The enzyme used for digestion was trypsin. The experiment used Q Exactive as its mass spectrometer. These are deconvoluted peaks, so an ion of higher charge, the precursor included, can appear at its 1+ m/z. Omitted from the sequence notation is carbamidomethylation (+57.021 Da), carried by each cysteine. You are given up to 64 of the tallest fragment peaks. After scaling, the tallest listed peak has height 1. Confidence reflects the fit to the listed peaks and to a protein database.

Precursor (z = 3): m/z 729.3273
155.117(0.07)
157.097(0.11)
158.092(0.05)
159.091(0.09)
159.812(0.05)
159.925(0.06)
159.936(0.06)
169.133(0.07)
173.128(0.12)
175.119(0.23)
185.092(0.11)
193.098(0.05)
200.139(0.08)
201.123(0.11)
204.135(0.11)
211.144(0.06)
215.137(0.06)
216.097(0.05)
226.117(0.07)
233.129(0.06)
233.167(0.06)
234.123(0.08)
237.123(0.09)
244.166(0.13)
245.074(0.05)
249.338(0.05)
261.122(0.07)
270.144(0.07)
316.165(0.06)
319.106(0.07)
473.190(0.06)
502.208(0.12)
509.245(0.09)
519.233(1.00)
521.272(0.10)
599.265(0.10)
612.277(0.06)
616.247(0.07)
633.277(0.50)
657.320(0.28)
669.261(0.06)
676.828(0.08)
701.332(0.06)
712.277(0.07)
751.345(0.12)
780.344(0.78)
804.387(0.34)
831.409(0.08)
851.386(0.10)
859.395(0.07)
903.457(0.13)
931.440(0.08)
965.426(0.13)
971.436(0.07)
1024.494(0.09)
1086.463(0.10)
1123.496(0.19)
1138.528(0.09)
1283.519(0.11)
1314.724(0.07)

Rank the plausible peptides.
KNDDALFVCGTNAFNPSCR
Probability correct: 0.99

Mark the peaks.
* 157.097 = PS-28 internal
* 158.092 = y1-17
* 175.119 = y1
* 185.092 = PS internal
* 216.097 = TN internal
* 226.117 = b2-17
* 319.106 = CGT internal
* 502.208 = y4-17
* 519.233 = y4
* 616.247 = y5-17
* 633.277 = y5
* 657.320 = b6
* 780.344 = y6
* 804.387 = b7
* 851.386 = y7
* 903.457 = b8
* 965.426 = y8
* 1123.496 = y10
* 1283.519 = y11

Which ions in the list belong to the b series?
b6, b7 and b8.